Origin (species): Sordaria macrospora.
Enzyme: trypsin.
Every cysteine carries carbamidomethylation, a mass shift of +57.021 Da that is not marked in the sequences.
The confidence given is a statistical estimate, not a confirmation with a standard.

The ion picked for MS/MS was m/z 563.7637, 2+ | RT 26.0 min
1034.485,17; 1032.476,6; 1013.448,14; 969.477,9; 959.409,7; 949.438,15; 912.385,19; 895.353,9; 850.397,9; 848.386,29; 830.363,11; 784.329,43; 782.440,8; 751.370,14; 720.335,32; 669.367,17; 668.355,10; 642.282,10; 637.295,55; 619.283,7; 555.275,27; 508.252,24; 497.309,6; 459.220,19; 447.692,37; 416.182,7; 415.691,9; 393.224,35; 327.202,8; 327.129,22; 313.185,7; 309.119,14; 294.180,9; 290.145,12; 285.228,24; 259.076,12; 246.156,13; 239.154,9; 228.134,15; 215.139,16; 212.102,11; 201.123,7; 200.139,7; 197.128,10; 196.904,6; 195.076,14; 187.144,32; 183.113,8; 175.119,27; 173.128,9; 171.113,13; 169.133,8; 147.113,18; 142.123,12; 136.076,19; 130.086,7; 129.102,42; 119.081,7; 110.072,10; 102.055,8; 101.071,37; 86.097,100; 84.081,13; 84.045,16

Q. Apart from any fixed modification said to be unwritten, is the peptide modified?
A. Yes, the peptide carries oxidation on M4.

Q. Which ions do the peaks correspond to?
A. 84.045 (E-H2O immonium); 86.097 (L/I immonium); 101.071 (Q immonium); 102.055 (E immonium); 175.119 (y(1)); 187.144 (a(2)); 197.128 (b(2)-H2O); 215.139 (b(2)); 246.156 (y(2)); 393.224 (y(3)); 447.692 (y(7)-H2O²⁺); 508.252 (y(4)); 555.275 (b(5)-CH4SO); 619.283 (b(5)); 637.295 (y(5)); 720.335 (y(6)-CH4SO); 784.329 (y(6)); 848.386 (y(7)-CH4SO); 895.353 (y(7)-NH3); 912.385 (y(7)); 949.438 (y(8)-CH4SO)

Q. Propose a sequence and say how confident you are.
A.
1. LTQM(+15.99)EDFAR: firm, 99%

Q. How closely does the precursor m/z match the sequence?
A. Calculated m/z: 563.7635; error: +0.3 ppm.